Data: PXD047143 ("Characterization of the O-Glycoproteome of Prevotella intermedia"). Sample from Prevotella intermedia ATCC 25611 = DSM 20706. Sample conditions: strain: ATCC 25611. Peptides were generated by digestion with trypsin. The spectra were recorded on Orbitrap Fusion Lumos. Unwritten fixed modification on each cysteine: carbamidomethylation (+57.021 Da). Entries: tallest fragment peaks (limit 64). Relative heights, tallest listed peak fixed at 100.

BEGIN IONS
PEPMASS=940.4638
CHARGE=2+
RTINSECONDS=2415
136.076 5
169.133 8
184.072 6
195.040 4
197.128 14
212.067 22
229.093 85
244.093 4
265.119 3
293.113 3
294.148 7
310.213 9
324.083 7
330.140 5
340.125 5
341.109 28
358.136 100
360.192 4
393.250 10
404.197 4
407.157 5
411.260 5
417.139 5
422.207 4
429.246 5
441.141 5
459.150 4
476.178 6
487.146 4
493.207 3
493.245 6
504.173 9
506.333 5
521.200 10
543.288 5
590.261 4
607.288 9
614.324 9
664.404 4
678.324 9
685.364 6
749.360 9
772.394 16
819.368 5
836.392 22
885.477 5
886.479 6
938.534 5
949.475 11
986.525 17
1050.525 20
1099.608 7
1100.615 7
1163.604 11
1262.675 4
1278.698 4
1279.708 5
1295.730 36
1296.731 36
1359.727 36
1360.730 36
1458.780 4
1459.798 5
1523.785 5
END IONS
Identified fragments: b3 358.136; b2 229.093; y13-CH4SO M+1 1296.731; y13 M+1 1360.730; y13-CH4SO 1295.730; y13 1359.727; b3-NH3 341.109; y8 836.392; b2-NH3 212.067; y10 1050.525; y10-CH4SO 986.525; y8-CH4SO 772.394; int. PV 197.128; y11 1163.604; y9 949.475; b4 521.200; y7 749.360; int. PVI 310.213; y6 678.324; b4-NH3 504.173; y6-CH4SO 614.324; y5 607.288; int. PV-CO 169.133; y11-CH4SO M+1 1100.615; y2 294.148; y11-CH4SO 1099.608; y7-CH4SO 685.364; y4 493.245; y9-CH4SO M+1 886.479; y5-CH4SO 543.288; b3-H2O 340.125; y9-CH4SO 885.477; int. PVIT 411.260; y8-NH3 819.368; a3 330.140; int. NEY 407.157; imm(Y) 136.076; y4-CH4SO 429.246; y3-H2O 404.197; y3 422.207; y12 1262.675; int. YPV 360.192; int. NE 244.093; y5-NH3 590.261; a4 493.207; int. EY 293.113; int. EY-CO 265.119
Leading candidate: NNEYPVITISAANAQM[Oxidation]K
Confidence: very high, 99%
Not ruled out: none in contention
Mods: oxidation on M16
Molecular formula: C80H130N22O28S
Calculated mass: 1878.9146 Da
Matched intensity: 89%
Observed mass: 1878.913 Da
Stretches of unproven order: M16-K17